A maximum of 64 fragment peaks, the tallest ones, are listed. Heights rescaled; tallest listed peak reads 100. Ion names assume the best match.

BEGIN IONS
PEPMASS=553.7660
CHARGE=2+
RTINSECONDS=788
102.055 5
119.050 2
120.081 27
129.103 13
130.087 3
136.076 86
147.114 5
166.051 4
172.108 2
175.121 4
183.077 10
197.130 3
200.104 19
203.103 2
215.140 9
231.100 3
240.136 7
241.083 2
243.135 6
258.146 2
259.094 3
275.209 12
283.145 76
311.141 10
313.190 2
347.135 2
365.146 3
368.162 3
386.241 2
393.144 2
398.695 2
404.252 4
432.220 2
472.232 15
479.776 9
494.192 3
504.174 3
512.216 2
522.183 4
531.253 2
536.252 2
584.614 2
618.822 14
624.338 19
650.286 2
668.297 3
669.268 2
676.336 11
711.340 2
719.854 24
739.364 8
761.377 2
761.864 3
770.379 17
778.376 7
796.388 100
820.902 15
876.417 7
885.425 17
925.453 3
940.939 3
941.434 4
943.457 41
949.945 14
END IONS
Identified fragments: y1 +K (147.114), y2 +K (275.209), y3 +E (404.252), y5 +GY (624.338), y6 +D (739.364), y7 +G (796.388), y7++ (398.695), y8 +F (943.457), y8++ (472.232), b2 +YF (311.141), b3 +G (368.162), y1-H2O (129.103), y1-NH3 (130.087), y3-H2O (386.241), y7-H2O (778.376), y8-H2O (925.453), a2 (283.145), internal-EK-H2O (240.136), internal-EK (258.146), internal-GDGY (393.144), imm E (102.055), imm F (120.081), imm Y (136.076)
Candidate: YFGDGYEKK (99%)
Intensity explained: 65%
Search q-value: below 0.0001
Organism: Methanococcus maripaludis

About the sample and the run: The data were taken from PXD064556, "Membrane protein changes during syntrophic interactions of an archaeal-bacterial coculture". Species listed for the study: Nitratidesulfovibrio vulgaris str. Hildenborough and Methanococcus maripaludis S2. Recorded for this sample: material: whole cells; medium: CCMA medium, anaerobic, 37 °C; time: stationary phase. The protein sample was treated with trypsin for digestion. MS2 spectra: HCD, acquired on Orbitrap Exploris 480.